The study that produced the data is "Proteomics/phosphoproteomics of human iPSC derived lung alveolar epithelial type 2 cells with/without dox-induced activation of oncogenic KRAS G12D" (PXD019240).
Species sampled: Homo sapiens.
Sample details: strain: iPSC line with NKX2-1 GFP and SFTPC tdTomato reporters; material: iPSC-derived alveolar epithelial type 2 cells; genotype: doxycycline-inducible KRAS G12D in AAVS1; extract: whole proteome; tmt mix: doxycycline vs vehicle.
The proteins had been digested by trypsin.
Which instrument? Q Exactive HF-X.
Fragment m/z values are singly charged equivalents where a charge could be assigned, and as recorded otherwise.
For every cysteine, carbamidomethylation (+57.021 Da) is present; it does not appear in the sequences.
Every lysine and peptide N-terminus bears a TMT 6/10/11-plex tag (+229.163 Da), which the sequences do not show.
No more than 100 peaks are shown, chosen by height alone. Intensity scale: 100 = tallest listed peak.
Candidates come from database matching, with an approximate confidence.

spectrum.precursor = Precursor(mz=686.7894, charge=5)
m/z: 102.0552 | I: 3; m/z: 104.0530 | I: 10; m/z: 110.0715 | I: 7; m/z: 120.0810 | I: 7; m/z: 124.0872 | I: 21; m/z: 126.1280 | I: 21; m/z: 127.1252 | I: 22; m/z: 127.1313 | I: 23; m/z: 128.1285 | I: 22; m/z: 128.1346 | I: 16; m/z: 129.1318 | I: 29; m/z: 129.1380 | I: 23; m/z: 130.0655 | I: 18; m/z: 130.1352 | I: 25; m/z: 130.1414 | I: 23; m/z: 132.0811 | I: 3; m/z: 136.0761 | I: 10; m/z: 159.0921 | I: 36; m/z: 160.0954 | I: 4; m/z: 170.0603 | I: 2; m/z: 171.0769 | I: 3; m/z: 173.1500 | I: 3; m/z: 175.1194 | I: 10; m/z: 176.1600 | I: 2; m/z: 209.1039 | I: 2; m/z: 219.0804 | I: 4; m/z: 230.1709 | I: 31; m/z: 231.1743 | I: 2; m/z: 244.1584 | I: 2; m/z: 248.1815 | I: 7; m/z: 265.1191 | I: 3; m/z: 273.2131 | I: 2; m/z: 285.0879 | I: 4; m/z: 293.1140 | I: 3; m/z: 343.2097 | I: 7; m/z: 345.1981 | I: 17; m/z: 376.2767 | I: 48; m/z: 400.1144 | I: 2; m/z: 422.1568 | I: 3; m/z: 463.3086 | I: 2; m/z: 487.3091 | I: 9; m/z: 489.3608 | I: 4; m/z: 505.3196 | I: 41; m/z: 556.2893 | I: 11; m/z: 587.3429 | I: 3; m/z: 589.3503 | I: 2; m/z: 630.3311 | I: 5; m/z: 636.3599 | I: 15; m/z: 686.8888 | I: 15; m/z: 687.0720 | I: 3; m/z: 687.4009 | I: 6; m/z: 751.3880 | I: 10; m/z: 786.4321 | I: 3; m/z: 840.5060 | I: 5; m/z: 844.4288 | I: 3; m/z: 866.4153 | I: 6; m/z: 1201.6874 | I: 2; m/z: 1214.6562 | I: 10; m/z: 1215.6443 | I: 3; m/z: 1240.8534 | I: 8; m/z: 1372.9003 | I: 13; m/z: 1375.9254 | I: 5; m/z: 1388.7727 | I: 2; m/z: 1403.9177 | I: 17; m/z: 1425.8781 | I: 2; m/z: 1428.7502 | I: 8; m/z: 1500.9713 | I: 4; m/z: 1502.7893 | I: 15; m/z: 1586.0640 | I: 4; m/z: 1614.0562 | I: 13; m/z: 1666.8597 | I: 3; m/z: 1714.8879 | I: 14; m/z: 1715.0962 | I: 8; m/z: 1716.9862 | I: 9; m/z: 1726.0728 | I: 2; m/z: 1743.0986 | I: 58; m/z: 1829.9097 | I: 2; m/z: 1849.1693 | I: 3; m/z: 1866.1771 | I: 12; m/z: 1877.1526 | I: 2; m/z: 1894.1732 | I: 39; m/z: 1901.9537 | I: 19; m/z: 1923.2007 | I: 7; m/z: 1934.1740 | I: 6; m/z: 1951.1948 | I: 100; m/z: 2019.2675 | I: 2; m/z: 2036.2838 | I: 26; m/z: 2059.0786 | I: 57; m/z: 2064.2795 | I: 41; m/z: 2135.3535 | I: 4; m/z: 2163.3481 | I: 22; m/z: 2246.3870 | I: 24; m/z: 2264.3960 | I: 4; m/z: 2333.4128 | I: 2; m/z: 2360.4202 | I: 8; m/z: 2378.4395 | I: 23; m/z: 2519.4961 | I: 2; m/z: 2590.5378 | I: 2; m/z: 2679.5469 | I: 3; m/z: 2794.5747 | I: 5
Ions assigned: 376.2767 = y1 +K, 505.3196 = y2 +E, 636.3599 = y3 +M, 751.3880 = y4 +D, 866.4153 = y5 +D, 844.4288 = y12++, 1240.8534 = b7, 1403.9177 = b8 +Y, 1500.9713 = b9 +P, 1614.0562 = b10 +I, 1743.0986 = b11 +E, 2163.3481 = b15, 2264.3960 = b16 +T, 2378.4395 = b17 +N, 2679.5469 = b19 +WD, 2794.5747 = b20 +D, 487.3091 = y2-H2O, 244.1584 = y2-H2O++, 1726.0728 = b11-NH3, 2246.3870 = b16-H2O, 2360.4202 = b17-H2O, 1388.7727 = b20-H2O++, 1375.9254 = a8, 1586.0640 = a10, 1715.0962 = a11, 2135.3535 = a15, 102.0552 = immonium E, 104.0530 = immonium M, 110.0715 = immonium H, 136.0761 = immonium Y, 159.0921 = immonium W, 230.1709 = tag ion, 126.1280 = tag reporter, 127.1252 = tag reporter, 127.1313 = tag reporter, 128.1285 = tag reporter, 128.1346 = tag reporter, 129.1318 = tag reporter, 129.1380 = tag reporter, 130.1352 = tag reporter, 130.1414 = tag reporter, 160.0954 = immonium W 13C, 231.1743 = tag ion 13C
Candidate: RGILTLKYPIEHGIITNWDDMEK (prob. 99%)
Modifications: only the fixed ones | Chemical formula: C148[13C]12H256N35[15N]3O42S | Error: +0.2 ppm | Share of listed intensity explained: 53% | Bond coverage: 13 of 22 | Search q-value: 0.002 | Measured neutral mass: 3428.911 Da | Residues whose order the peaks leave open: R1-K7, H12-I15